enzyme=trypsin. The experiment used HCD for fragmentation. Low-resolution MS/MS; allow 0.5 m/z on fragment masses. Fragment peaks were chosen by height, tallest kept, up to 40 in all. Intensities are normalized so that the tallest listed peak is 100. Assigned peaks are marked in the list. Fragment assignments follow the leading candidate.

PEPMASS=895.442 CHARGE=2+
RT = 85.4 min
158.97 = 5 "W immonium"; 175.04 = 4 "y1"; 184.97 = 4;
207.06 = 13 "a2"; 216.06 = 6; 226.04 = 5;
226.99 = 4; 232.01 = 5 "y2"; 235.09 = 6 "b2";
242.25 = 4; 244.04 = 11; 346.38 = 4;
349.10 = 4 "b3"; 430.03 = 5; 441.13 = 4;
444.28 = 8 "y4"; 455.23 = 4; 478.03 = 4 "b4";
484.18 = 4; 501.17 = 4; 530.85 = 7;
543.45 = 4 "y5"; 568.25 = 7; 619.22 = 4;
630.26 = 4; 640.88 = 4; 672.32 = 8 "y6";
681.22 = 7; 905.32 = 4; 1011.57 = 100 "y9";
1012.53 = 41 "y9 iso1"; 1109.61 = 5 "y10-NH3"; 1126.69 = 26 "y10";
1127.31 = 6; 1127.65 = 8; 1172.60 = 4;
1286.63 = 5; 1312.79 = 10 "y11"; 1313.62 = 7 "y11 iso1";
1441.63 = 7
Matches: {"SFNEWDPLEEVIVGR": "near certain, 99%"}
Formula: C81H120N20O26
Monoisotopic mass: 1788.8683 Da
Bond coverage: 10 of 14
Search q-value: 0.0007
Observed mass: 1788.869 Da
Cleavage: one end was not made by the enzyme
Order not shown by the fragments: S1-F2, P7-E9, I12-V13